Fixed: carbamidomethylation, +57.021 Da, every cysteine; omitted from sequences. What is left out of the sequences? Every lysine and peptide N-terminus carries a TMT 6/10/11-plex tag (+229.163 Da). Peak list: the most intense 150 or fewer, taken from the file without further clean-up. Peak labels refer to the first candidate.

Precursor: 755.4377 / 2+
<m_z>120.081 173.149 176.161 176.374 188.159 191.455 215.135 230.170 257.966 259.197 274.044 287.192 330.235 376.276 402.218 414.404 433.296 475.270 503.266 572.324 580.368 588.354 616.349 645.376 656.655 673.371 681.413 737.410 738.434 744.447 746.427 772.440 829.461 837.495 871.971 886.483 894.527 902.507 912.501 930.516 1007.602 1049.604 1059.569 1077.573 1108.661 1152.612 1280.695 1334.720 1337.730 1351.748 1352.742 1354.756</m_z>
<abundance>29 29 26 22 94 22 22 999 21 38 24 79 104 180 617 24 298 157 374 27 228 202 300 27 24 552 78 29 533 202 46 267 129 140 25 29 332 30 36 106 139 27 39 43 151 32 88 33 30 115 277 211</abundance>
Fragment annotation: immonium F = 120.081, tag ion = 230.170, a(1) = 259.197, b(1) = 287.192, y(1) = 376.276, b(2) = 402.218, y(2) = 433.296, a(3) = 475.270, b(3) = 503.266, y(3) = 580.368, a(4) = 588.354, b(4) = 616.349, a(5) = 645.376, b(5) = 673.371, y(4) = 681.413, y(5) = 738.434, a(6) = 744.447, prec-18^2+ = 746.427, b(6) = 772.440, b(7) = 829.461, y(6) = 837.495, y(7) = 894.527, b(8)-18 = 912.501, b(8) = 930.516, y(8) = 1007.602, b(9)-18 = 1059.569, b(9) = 1077.573, y(9) = 1108.661
Call: GDTLGVGTFGK
Estimated confidence: 99%
Mods: only the fixed ones | Share of listed intensity explained: 82% | Cleavages seen: 10 of 10 | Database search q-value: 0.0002 | Observed mass: 1508.861 Da | Stretches of unproven order: none

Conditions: This one is from Homo sapiens. Sample conditions: material: lysate mix of HEK293, K-562, HepG2 cells and placenta; method: kinobeads pull-down, TMT labelled. Proteins were digested with trypsin.